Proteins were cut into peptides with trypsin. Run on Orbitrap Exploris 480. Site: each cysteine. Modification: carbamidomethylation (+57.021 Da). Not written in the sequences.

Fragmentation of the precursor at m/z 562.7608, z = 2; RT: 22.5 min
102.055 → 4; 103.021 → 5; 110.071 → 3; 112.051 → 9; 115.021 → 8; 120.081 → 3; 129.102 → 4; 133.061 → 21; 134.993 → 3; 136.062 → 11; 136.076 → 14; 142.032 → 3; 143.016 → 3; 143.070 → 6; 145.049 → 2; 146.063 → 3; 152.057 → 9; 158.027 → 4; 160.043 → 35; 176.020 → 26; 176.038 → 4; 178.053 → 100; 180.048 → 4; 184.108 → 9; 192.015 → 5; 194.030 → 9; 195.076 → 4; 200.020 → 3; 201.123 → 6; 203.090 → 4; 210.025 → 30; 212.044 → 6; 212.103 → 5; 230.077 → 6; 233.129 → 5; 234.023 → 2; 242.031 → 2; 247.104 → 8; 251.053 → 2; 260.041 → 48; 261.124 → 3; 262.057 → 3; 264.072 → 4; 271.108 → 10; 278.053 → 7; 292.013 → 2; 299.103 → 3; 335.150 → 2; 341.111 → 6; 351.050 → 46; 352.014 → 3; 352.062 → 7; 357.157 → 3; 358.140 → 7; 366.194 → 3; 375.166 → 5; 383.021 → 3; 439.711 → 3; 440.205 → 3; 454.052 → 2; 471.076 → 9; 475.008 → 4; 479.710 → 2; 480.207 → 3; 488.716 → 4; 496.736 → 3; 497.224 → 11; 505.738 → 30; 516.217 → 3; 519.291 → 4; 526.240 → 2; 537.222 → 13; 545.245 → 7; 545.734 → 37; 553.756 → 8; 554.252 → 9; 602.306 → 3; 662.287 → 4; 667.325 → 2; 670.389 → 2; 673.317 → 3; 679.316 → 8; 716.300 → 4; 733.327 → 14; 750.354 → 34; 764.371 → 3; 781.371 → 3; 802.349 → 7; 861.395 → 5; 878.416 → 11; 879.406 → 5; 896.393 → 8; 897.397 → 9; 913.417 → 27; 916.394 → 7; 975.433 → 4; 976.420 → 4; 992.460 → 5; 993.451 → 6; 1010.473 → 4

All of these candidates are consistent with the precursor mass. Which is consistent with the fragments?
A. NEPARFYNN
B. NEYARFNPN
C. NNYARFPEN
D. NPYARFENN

It is D, NPYARFENN. Matched b and y ions stand at 8 for A, 6 for B, 5 for C and 14 for D.

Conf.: 0.99
What each peak is:
y1	133.061
y2	247.104
y5	679.316
y6	750.354
y7	913.417
y8	1010.473
y8++	505.738
b2	212.103
b3	375.166
b5	602.306
b7	878.416
b7++	439.711
b8	992.460
b8++	496.736
y2-NH3	230.077
y5-NH3	662.287
y6-NH3	733.327
y7-NH3	896.393
y8-NH3	993.451
y8-NH3++	497.224
b2-NH3	195.076
b3-H2O	357.157
b3-NH3	358.140
b7-NH3	861.395
b8-NH3	975.433
a2	184.108
precursor-H2O++	553.756
precursor-NH3++	554.252
int PYARFE	764.371
imm(E)	102.055
imm(F)	120.081
imm(Y)	136.076
y7-NH3 isotope	897.397